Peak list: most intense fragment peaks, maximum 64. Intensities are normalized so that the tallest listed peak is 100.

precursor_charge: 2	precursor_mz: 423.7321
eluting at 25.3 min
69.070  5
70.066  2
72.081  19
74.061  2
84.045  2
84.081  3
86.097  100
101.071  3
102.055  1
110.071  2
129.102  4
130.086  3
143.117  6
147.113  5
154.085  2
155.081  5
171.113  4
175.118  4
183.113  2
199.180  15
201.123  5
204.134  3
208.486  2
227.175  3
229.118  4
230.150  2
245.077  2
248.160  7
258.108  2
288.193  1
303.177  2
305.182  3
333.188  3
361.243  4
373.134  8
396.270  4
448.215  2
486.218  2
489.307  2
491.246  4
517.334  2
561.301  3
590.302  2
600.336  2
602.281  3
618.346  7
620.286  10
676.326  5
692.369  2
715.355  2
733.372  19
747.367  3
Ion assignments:
- y1 +K, 147.113
- y2 +T, 248.160
- y3 +I, 361.243
- y4 +Q, 489.307
- y5 +E, 618.346
- y6 +D, 733.372
- b2 +ID, 229.118
- b4 +EQ, 486.218
- y1-H2O, 129.102
- y1-NH3, 130.086
- y2-H2O, 230.150
- y5-H2O, 600.336
- y6-H2O, 715.355
- a2, 201.123
- int(DE), 245.077
- int(EQ), 258.108
- int(DEQ), 373.134
- Imm-T, 74.061
- Imm-E-H2O, 84.045
- Imm-K-NH3, 84.081
- Imm-L/I, 86.097
- Imm-Q, 101.071
- Imm-E, 102.055
Sequence: IDEQITK
Confidence: 99%
Modifications: none | Calculated mass: 845.4494 Da | Explained intensity: 61% | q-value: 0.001 | From protein: Ribonuclease E (RAM_34405, A0A9R0UBS5) | Location: 625-631 | Organism: Amycolatopsis mediterranei | Order not shown by the fragments: none

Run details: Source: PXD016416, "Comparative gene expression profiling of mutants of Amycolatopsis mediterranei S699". The sample is from Amycolatopsis mediterranei S699. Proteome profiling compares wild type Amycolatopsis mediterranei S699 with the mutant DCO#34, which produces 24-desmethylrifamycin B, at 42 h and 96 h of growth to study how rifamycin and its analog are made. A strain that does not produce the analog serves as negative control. Conditions of this sample: material: cells. Digestion: trypsin. Recorded on Q Exactive.